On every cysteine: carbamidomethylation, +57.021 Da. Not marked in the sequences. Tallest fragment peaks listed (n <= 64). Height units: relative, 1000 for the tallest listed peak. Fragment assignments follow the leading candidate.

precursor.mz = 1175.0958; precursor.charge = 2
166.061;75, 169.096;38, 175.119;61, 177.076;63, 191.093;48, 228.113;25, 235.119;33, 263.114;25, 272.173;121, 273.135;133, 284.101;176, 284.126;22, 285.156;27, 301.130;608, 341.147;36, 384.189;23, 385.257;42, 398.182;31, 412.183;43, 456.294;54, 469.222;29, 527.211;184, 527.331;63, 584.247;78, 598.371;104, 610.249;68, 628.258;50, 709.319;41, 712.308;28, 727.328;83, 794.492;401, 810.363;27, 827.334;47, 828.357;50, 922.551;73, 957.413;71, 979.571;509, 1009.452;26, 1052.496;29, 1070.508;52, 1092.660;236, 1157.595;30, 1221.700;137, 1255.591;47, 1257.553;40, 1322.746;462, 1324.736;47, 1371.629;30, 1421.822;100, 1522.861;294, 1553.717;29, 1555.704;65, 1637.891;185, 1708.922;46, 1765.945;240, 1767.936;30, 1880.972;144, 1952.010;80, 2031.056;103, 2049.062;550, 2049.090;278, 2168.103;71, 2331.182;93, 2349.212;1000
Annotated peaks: 175.119 [y1 +R], 272.173 [y2 +P], 385.257 [y3 +L], 456.294 [y4 +A], 527.331 [y5 +A], 598.371 [y6 +A], 794.492 [y8 +PV], 922.551 [y9 +Q], 979.571 [y10 +G], 1092.660 [y11 +I], 1221.700 [y12 +E], 1322.746 [y13 +T], 1421.822 [y14 +V], 1522.861 [y15 +T], 1637.891 [y16 +D], 1708.922 [y17 +A], 1765.945 [y18 +G], 1880.972 [y19 +D], 1952.010 [y20 +A], 2049.062 [y21 +P], 301.130 [b2 +YH], 398.182 [b3 +P], 469.222 [b4 +A], 584.247 [b5 +D], 712.308 [b7 +GA], 827.334 [b8 +D], 1257.553 [b12], 1555.704 [b15 +IGQ], 2031.056 [y21-H2O], 2168.103 [y22-H2O], 273.135 [a2], 169.096 [internal-PA], 235.119 [internal-HP], 284.126 [internal-PAD], 341.147 [internal-PADG], 412.183 [internal-PADGA], 527.211 [internal-PADGAD]
Peptide call: YHPADGADTVTEIGQPVAAALPR (0.99)
Modifications: none; Molecular formula: C103H161N29O34; Calculated monoisotopic mass: 2348.1761 Da; Mass error: +0.4 ppm; Share of listed intensity explained: 68%; Bond coverage: 20 of 22; Precursor neutral mass: 2348.177 Da; Residues whose order the peaks leave open: Y1-H2, P16-V17

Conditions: Biological source: Streptomyces rimosus subsp. rimosus. The sample: material: cells. The enzyme used for digestion was trypsin. Note that the instrument was Q Exactive HF. Note that fragments of known charge are reported as if singly charged.